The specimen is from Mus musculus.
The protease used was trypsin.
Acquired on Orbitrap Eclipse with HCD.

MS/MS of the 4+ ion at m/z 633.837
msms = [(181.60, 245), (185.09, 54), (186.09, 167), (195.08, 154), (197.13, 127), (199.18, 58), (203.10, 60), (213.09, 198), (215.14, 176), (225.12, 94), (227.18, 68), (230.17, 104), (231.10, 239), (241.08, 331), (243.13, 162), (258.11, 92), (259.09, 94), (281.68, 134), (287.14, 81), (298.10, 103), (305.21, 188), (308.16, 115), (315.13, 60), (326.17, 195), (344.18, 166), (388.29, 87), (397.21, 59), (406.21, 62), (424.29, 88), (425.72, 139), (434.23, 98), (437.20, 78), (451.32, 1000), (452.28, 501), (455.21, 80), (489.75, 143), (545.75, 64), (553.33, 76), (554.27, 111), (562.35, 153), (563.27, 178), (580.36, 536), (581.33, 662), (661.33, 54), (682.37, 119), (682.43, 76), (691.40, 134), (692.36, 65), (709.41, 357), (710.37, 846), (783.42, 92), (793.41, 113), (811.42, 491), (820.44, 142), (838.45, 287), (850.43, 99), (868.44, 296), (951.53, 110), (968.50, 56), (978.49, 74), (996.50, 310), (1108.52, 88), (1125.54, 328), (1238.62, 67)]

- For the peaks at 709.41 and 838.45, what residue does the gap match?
  Observed difference: 129.04. Matching residue: glutamate (E). Residue mass: 129.04.

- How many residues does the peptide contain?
  Peptide length = 16 residues.

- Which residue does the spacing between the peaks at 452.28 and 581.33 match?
  Observed 129.05, residue mass 129.04, matched to glutamate (E).

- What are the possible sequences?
  (+304.21)-FEETGQELTELLEEEK(+304.21)
Estimated probability: 99%

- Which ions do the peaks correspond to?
  186.09  internal-GQ
197.13  internal-LT-H2O
199.18  internal-LL-CO
203.10  internal-ET-CO
213.09  internal-ET-H2O
215.14  internal-LT
225.12  internal-EL-H2O
227.18  internal-LL
231.10  internal-ET
241.08  internal-EE-H2O
243.13  internal-EL
258.11  internal-QE
259.09  internal-EE
281.68  y2-H2O 2+
287.14  internal-TGQ
305.21  tag ion
315.13  internal-GQE
326.17  internal-ELT-H2O
344.18  internal-ELT
424.29  a1
451.32  y1
452.28  b1
553.33  a2
562.35  y2-H2O
580.36  y2
581.33  b2
682.37  a3
691.40  y3-H2O
692.36  b3-H2O
709.41  y3
710.37  b3
783.42  a4
793.41  b4-H2O
811.42  b4
820.44  y4-H2O
838.45  y4
850.43  b5-H2O
868.44  b5
951.53  y5
968.50  a6
978.49  b6-H2O
996.50  b6
1108.52  b7-NH3
1125.54  b7
1238.62  b8